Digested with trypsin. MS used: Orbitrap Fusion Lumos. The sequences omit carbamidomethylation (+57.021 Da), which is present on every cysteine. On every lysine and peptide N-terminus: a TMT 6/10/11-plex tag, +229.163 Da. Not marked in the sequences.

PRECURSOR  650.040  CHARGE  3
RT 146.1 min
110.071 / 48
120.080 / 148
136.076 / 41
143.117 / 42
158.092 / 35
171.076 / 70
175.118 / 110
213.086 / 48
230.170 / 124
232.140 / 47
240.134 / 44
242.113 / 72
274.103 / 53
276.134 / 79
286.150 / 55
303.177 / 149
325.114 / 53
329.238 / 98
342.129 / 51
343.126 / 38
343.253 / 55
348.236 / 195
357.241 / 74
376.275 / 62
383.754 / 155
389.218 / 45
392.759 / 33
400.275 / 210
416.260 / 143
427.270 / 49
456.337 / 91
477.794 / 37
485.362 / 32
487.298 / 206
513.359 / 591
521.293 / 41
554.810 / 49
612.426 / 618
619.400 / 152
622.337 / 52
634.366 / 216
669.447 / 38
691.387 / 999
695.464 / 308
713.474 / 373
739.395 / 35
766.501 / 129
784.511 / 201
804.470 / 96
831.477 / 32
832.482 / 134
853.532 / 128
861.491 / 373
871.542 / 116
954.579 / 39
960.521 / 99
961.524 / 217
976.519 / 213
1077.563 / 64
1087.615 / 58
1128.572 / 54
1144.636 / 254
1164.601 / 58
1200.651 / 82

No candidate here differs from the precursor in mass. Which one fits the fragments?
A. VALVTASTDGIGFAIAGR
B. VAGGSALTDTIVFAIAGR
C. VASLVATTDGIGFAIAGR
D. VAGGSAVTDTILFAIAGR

Answer: A

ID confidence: confident
Peak identities: 120.08 [Imm-F]; 158.09 [y1-NH3]; 175.12 [y1]; 230.17 [tag ion]; 232.14 [y2]; 274.10 [TDG internal]; 276.13 [GFA internal]; 286.15 [y3-NH3]; 303.18 [y3]; 329.24 [b1]; 389.22 [IGFA internal]; 400.28 [b2]; 416.26 [y4]; 485.36 [a3]; 487.30 [y5]; 513.36 [b3]; 612.43 [b4]; 634.37 [y6]; 691.39 [y7]; 695.46 [b5-H2O]; 713.47 [b5]; 766.50 [b6-H2O]; 784.51 [b6]; 804.47 [y8]; 853.53 [b7-H2O]; 861.49 [y9]; 871.54 [b7]; 954.58 [b8-H2O]; 976.52 [y10]; 1077.56 [y11]; 1087.62 [b9]; 1144.64 [b10]; 1164.60 [y12]